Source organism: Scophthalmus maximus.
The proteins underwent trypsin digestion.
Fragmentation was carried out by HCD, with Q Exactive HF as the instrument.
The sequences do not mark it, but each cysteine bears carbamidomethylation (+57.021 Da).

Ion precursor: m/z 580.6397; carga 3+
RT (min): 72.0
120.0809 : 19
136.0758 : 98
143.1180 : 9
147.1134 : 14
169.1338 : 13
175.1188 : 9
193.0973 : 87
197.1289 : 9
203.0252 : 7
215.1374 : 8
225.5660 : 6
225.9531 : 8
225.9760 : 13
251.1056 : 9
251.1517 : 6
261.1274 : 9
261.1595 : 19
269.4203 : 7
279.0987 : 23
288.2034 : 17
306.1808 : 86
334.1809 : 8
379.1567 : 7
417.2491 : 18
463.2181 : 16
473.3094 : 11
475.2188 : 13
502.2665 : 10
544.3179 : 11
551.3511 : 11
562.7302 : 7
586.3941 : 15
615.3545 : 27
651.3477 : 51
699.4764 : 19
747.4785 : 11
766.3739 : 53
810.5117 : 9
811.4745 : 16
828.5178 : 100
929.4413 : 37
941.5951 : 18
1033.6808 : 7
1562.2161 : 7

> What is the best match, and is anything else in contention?
- GLLM[+15.9949]LAPVYDAYELR - very high

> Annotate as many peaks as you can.
136.0758  imm Y
143.1180  a2
175.1188  y1
288.2034  y2
417.2491  y3
475.2188  internal PVYD
544.3179  b5
615.3545  b6
651.3477  y5
747.4785  b8-CH4SO
766.3739  y6
811.4745  b8
929.4413  y7

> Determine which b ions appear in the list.
b5, b6 and b8.

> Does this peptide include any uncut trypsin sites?
No missed sites.

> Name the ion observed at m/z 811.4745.
That peak, m/z 811.4745, is b8: the first 8 residues (GLLMLAPV), charge 1+.

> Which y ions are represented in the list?
y1, y2, y3, y5, y6 and y7.